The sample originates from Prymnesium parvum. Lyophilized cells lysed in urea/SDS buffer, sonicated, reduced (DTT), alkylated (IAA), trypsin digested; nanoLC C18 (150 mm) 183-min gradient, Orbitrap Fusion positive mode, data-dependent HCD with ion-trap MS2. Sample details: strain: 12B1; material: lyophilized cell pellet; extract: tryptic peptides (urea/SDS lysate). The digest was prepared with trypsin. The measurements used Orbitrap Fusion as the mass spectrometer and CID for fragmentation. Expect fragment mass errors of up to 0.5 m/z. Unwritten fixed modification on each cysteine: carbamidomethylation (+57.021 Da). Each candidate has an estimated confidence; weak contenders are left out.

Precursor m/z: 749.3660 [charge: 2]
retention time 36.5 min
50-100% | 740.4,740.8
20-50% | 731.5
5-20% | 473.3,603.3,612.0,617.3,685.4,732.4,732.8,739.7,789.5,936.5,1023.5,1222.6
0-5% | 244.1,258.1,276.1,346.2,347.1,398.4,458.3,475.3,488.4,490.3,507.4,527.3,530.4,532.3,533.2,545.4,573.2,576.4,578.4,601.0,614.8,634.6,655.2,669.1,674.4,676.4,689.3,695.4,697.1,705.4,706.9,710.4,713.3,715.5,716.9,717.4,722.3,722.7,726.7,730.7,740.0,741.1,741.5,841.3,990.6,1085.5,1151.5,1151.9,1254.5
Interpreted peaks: 244.1 y2+, 473.3 y4+, 530.4 y5+, 617.3 y6+, 789.5 y8+, 936.5 y9+, 1023.5 y10+, 1151.5 y11+, 1222.6 y12+, 685.4 y13++, 276.1 b2+, 347.1 b3+, 475.3 b4+, 1254.5 b12+, 258.1 b2-H2O+, 458.3 b4-NH3+, 740.4 p-H2O++
Call: QFAQSFGDSGTKPK [99%]
Theoretical neutral mass: 1496.7260 Da
Intensity explained: 39%
Cleavages seen: 10 of 13
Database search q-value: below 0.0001
Protein's organism: Prymnesium parvum
Observed mass: 1496.717 Da
Order not fixed by the main ion series: G7-D8, T11-K12, P13-K14